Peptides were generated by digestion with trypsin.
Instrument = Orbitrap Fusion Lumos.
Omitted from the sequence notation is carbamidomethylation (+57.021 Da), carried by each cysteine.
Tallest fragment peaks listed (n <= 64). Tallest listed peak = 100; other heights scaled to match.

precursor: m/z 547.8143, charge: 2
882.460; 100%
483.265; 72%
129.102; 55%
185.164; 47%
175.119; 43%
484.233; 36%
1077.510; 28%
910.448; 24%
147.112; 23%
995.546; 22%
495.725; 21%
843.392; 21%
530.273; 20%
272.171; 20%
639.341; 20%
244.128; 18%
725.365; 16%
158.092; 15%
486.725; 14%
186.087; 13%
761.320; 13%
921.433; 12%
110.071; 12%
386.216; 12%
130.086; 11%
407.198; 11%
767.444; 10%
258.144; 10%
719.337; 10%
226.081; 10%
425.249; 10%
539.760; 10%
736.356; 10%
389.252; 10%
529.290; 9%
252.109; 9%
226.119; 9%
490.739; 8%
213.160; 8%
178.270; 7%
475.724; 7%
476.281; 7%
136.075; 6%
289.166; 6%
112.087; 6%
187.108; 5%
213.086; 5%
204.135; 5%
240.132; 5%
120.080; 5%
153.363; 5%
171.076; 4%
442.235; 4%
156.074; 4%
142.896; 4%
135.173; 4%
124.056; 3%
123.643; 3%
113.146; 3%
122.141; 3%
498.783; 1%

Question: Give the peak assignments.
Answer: 882.460 [y7]; 129.102 [y1-H2O]; 185.164 [a2]; 147.112 [y1]; 995.546 [y8]; 639.341 [y5]; 130.086 [y1-NH3]; 767.444 [y6]; 389.252 [y3]; 213.160 [b2]; 476.281 [y4]; 136.075 [Y immonium]

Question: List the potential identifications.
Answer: VIDKYSNKK
How sure: 99%

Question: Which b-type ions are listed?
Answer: b2.